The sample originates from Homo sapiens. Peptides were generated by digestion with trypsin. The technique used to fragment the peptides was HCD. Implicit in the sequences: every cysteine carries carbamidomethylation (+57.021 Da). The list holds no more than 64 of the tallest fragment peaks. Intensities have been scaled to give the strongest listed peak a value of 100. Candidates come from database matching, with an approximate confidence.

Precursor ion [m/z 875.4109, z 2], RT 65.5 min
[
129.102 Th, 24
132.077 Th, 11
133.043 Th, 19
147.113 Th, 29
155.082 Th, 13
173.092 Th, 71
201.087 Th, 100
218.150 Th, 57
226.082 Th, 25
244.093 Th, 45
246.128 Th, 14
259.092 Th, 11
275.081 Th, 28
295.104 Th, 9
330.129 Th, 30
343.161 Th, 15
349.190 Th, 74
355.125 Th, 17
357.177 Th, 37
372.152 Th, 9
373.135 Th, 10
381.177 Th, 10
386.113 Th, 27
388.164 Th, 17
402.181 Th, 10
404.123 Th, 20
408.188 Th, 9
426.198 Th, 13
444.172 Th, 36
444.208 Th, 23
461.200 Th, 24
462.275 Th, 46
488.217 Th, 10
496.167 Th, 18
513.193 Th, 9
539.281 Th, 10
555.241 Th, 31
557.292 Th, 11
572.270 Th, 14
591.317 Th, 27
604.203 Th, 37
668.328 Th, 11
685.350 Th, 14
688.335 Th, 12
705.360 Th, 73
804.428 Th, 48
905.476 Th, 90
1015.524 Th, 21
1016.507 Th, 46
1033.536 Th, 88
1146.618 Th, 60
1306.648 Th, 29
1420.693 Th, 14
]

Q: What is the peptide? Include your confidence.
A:
#1 AEENCLQTVNELMAK (0.99)

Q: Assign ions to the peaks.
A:
* 147.113 = y1
* 218.150 = y2
* 349.190 = y3
* 462.275 = y4
* 591.317 = y5
* 705.360 = y6
* 804.428 = y7
* 905.476 = y8
* 1033.536 = y9
* 1146.618 = y10
* 1306.648 = y11
* 1420.693 = y12
* 201.087 = b2
* 330.129 = b3
* 444.172 = b4
* 604.203 = b5
* 129.102 = y1-H2O
* 688.335 = y6-NH3
* 1015.524 = y9-H2O
* 1016.507 = y9-NH3
* 173.092 = a2
* 226.082 = internal EN-H2O
* 244.093 = internal EN
* 259.092 = internal EE
* 275.081 = internal NC
* 343.161 = internal VNE
* 355.125 = internal EEN-H2O
* 357.177 = internal NEL
* 373.135 = internal EEN
* 386.113 = internal ENC-H2O
* 388.164 = internal NCL
* 402.181 = internal CLQ
* 404.123 = internal ENC
* 444.208 = internal TVNE
* 488.217 = internal NELM
* 133.043 = imm C(cam)